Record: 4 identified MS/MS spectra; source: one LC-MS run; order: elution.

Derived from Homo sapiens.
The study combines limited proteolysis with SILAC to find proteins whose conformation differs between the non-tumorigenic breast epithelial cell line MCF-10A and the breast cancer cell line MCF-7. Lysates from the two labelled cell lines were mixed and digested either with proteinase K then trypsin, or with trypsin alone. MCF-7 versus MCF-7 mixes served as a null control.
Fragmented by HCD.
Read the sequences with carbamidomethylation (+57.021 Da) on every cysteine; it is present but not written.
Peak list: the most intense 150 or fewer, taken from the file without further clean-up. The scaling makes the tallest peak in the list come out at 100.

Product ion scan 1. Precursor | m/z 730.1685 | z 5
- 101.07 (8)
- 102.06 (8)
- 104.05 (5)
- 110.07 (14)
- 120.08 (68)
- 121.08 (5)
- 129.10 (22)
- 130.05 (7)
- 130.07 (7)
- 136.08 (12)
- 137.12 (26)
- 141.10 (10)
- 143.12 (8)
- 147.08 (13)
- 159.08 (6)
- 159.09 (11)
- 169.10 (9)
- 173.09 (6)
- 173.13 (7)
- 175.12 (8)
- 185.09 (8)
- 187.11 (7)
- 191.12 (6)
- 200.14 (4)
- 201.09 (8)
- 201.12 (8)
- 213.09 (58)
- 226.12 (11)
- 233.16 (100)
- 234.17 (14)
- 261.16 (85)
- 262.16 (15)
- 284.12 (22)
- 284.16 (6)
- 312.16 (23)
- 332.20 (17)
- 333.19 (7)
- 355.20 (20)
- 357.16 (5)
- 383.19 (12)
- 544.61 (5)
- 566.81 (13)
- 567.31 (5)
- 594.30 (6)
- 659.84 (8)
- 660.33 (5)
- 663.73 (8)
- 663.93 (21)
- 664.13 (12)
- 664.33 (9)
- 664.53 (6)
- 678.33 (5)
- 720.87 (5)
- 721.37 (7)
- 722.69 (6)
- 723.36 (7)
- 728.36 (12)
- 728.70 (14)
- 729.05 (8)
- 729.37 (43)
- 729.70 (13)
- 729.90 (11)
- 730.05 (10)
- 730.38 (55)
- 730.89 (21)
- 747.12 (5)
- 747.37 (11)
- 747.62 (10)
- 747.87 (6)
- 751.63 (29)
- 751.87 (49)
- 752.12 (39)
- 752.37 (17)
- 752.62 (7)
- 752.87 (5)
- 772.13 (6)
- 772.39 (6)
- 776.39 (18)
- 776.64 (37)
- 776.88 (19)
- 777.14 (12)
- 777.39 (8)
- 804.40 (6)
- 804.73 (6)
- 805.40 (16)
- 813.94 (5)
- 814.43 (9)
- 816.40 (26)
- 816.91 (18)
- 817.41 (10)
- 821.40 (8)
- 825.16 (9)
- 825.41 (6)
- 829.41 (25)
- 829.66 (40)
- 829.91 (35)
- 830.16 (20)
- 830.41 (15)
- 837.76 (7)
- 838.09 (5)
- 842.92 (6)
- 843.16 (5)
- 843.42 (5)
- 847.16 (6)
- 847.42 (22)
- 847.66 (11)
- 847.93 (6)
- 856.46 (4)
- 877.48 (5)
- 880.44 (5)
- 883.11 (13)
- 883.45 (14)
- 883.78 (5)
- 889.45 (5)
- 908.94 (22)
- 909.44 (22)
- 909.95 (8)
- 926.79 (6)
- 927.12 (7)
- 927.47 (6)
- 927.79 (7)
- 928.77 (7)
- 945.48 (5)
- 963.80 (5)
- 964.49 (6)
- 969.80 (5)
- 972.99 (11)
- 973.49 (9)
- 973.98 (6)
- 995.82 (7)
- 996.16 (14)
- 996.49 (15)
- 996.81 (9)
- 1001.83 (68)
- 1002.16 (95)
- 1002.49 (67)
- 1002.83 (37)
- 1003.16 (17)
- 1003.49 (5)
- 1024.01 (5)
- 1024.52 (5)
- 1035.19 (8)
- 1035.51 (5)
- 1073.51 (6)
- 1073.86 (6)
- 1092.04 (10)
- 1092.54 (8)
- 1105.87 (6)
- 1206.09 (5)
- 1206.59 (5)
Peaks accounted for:
y_1 +R	175.12
y_3 +SA	333.19
y_10^2	566.81
y_12^2 +GE	659.84
y_15^2 +PSE	816.40
y_15^3	544.61
y_16^2 +Q	880.44
y_17^2 +G	908.94
y_18^2 +K	972.99
y_20^2 +HT	1092.04
y_20^3	728.36
y_22^2 +ID	1206.09
y_22^3	804.40
y_24^3 +HV	883.11
y_25^3 +M	926.79
y_27^3 +PQ	1001.83
y_30^5 +PDV	663.73
b_2 +IF	261.16
b_3 +A	332.20
y_18-NH3^2	964.49
b_13-H2O^2	723.36
a_2	233.16
int. APD	284.12
int. PDV	312.16
int. PQM	357.16
int. APDV	383.19
imm(Q)	101.07
imm(E)	102.06
imm(M)	104.05
imm(H)	110.07
imm(F)	120.08
imm(F) M+1	121.08
a_2 M+1	234.17
b_2 M+1	262.16
y_10^2 M+1	567.31
y_30^5 M+1	663.93
y_30^5 M+2	664.13
y_30^5 M+3	664.33
y_20^3 M+1	728.70
y_22^3 M+1	804.73
y_15^2 M+1	816.91
y_15^2 M+2	817.41
y_24^3 M+1	883.45
y_24^3 M+2	883.78
y_17^2 M+1	909.44
y_17^2 M+2	909.95
y_25^3 M+1	927.12
y_18^2 M+1	973.49
y_18^2 M+2	973.98
y_27^3 M+1	1002.16
y_27^3 M+2	1002.49
y_27^3 M+3	1002.83
y_20^2 M+1	1092.54
y_22^2 M+1	1206.59
Call: IFAPDVPQMHVIDHTKGQPSEGESRNVLTESAR via the M+1 peak (very likely)
Chemical formula: C156H249N47O52S | Matched intensity: 47% | Cleavages seen: 15 of 32 | Protein: Glutamine amidotransferase-like class 1 domain-containing protein 3, mitochondrial (GATD3, P0DPI2) | Position in protein: 79-111 | Order not shown by the fragments: I1-F2, P4-V6, P7-Q8, H10-V11, I12-D13, H14-T15, P19-E21, G22-E23, S24-E30, S31-A32

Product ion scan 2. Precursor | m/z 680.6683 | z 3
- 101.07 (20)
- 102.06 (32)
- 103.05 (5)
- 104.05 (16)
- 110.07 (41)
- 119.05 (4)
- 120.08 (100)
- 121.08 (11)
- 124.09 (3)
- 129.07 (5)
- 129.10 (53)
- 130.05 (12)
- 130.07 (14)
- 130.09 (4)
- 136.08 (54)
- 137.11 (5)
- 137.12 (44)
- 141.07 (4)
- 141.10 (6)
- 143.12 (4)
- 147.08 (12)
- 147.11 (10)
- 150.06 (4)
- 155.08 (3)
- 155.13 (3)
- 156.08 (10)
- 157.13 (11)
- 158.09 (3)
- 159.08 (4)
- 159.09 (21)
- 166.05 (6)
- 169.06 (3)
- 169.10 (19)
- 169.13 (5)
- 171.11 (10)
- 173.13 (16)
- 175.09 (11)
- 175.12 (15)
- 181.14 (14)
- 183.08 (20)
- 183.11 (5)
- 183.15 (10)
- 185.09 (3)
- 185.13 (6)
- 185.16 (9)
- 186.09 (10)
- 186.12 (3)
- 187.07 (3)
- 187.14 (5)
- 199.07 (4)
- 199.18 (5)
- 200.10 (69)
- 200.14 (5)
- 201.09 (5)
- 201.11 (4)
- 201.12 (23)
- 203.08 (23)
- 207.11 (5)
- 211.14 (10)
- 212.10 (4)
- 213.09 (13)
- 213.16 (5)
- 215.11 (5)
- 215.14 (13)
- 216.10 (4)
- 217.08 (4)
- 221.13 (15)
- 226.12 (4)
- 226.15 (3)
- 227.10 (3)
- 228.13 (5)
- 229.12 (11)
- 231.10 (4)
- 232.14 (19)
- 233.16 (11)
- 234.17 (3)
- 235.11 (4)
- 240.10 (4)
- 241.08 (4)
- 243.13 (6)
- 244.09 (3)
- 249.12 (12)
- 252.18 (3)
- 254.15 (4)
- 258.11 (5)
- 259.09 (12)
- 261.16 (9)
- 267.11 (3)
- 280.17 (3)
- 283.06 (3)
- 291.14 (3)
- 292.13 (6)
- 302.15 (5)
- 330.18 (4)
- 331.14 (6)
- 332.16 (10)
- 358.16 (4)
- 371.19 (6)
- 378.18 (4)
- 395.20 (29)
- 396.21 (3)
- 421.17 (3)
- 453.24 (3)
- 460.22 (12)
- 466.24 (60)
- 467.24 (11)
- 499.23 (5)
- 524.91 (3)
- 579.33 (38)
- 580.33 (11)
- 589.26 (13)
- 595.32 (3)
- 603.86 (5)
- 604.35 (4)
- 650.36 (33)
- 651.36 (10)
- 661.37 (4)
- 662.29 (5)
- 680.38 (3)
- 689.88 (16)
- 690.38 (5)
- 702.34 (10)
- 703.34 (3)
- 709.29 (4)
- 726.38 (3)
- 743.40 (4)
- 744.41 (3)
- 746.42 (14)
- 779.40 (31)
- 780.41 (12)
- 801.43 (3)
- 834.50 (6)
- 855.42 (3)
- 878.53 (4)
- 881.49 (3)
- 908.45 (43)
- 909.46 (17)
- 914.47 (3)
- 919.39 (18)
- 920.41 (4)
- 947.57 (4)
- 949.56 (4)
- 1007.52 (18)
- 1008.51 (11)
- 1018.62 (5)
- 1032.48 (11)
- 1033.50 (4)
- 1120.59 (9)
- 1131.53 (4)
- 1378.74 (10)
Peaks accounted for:
y_1 +R	175.12
y_2 +G	232.14
y_3 +Y	395.20
y_4 +A	466.24
y_5 +I	579.33
y_6 +A	650.36
y_7 +E	779.40
y_8 +E	908.45
y_9 +V	1007.52
y_10 +L	1120.59
b_2 +AQ	200.10
b_3 +M	331.14
b_5 +PA	499.23
b_6 +Y	662.29
b_8 +QE	919.39
b_9 +L	1032.48
b_10 +V	1131.53
y_1-NH3	158.09
y_2-NH3	215.11
y_3-NH3	378.18
b_2-NH3	183.08
int. AYG	292.13
int. PAY	332.16
int. QEL	371.19
int. YQE	421.17
int. PAYQ	460.22
int. PAYQE	589.26
int. PAYQEL	702.34
imm(Q)	101.07
imm(E)	102.06
imm(M)	104.05
imm(Y)	136.08
b_2 M+1	201.11
y_3 M+1	396.21
y_4 M+1	467.24
y_5 M+1	580.33
int. PAYQEL M+1	703.34
y_7 M+1	780.41
Call: AQMPAYQELVEEAIAYGR via the M+1 peak (very likely)
Chemical formula: C90H139N23O29S | Matched intensity: 41% | Cleavages seen: 14 of 17 | Protein: Transaldolase (TALDO1, P37837) | Position in protein: 53-70 | Order not shown by the fragments: A1-Q2, P4-A5, Q7-E8

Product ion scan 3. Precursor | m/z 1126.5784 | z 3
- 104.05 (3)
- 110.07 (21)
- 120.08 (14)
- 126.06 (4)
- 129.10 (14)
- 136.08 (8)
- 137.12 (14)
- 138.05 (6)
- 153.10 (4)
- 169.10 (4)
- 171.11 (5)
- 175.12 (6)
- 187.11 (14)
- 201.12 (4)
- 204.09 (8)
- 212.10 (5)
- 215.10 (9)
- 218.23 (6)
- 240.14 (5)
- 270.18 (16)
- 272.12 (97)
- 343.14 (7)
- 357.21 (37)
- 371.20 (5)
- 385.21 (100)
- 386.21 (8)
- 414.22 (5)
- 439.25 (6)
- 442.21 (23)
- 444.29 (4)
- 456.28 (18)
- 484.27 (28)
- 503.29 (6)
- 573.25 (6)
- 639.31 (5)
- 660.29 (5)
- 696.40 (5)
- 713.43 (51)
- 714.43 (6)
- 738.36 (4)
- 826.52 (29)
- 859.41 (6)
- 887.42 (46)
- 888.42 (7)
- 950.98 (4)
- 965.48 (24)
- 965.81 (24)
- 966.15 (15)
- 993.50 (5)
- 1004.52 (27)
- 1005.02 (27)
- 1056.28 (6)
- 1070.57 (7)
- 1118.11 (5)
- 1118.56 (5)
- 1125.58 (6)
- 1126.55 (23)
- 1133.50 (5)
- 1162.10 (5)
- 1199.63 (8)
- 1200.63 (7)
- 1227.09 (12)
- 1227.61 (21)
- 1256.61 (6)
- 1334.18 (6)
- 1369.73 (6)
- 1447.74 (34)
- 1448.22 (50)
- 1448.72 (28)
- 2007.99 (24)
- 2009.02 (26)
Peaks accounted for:
y_1 +R	175.12
y_4 +AKE	503.29
y_6 +PI	713.43
y_7 +I	826.52
y_9 +ED	1070.57
y_10 +E	1199.63
y_12 +AV	1369.73
y_19^2	1004.52
y_29^2	1447.74
b_2 +DV	215.10
b_3 +G	272.12
b_4 +L	385.21
b_5 +V	484.27
y_6-NH3	696.40
a_2	187.11
a_4	357.21
a_5	456.28
int. PA	169.10
int. GL	171.11
int. PAA	240.14
int. VGL	270.18
int. PMGG	343.14
int. DIPI	439.25
int. PMGGV	442.21
int. PMGGVM	573.25
imm(M)	104.05
b_4 M+1	386.21
y_6 M+1	714.43
y_19^2 M+1	1005.02
y_10 M+1	1200.63
Call: DVGLVPMGGVMSGAVPAAAAQEAVEEDIPIAKER (very likely)
Chemical formula: C145H241N39O49S2 | Matched intensity: 55% | Cleavages seen: 12 of 33 | Protein: Large ribosomal subunit protein bL12m (MRPL12, P52815) | Position in protein: 94-127 | Order not shown by the fragments: D1-V2, P6-V15, P16-E22, A23-V24, E26-D27, P29-I30, A31-E33

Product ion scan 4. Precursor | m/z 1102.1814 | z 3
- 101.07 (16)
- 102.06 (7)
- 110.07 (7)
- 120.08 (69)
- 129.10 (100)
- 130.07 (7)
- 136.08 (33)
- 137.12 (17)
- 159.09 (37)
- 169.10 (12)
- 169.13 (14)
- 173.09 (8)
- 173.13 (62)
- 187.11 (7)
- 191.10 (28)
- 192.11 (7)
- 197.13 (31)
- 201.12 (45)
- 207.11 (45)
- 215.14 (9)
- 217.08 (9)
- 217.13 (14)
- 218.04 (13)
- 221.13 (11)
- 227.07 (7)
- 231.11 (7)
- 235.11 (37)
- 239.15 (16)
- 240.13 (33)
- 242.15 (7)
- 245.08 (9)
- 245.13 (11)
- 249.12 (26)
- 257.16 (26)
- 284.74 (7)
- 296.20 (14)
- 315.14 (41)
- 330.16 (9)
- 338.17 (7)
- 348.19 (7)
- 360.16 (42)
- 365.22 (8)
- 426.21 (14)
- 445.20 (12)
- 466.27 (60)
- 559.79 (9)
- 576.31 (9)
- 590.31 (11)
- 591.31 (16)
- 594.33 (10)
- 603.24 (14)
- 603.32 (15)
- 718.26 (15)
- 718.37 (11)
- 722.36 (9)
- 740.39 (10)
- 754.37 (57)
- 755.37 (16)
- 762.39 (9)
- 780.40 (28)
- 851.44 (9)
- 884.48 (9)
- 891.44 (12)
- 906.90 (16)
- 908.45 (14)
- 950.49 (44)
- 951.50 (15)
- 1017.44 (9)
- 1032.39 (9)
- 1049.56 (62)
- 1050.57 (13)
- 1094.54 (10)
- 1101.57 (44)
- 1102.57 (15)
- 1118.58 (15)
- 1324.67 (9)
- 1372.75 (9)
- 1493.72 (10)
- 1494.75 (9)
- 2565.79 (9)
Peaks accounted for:
y_2 +TA	191.10
y_3 +F	338.17
y_4 +K	466.27
y_5 +Q	594.33
y_6 +W	780.40
y_8 +GA	908.45
y_9 +W	1094.54
b_2 +SF	235.11
b_3 +I	348.19
b_5 +KD	591.31
b_6 +Y	754.37
b_7 +P	851.44
b_7^2	426.21
b_8 +V	950.49
b_9 +V	1049.56
b_13	1493.72
y_2-H2O	173.09
y_5-H2O	576.31
y_6-H2O	762.39
y_8-NH3	891.44
b_10-H2O	1118.58
b_10-H2O^2	559.79
a_2	207.11
int. VS-H2O	169.10
int. PV-CO	169.13
int. SI-CO	173.13
int. VS	187.11
int. PV	197.13
int. SI	201.12
int. ED-CO	217.08
int. PF-CO	217.13
int. FT-CO	221.13
int. ED-H2O	227.07
int. FT-H2O	231.11
int. ED	245.08
int. PF	245.13
int. FT	249.12
int. QK	257.16
int. WQ	315.14
int. SIE	330.16
int. DPF	360.16
int. WQKF	590.31
int. PFDQD	603.24
imm(Q)	101.07
imm(E)	102.06
imm(F)	120.08
imm(Y)	136.08
imm(W)	159.09
y_2 M+1	192.11
b_8 M+1	951.50
b_9 M+1	1050.57
Call: SFIKDYPVVSIEDPFDQDDWGAWQKFTA (very likely)
Chemical formula: C155H214N34O47 | Matched intensity: 71% | Cleavages seen: 15 of 27 | Protein: Alpha-enolase (ENO1, P06733) | Position in protein: 282-309 | Order not shown by the fragments: S1-F2, K4-D5, S10-D13, P14-D19, G21-A22, T27-A28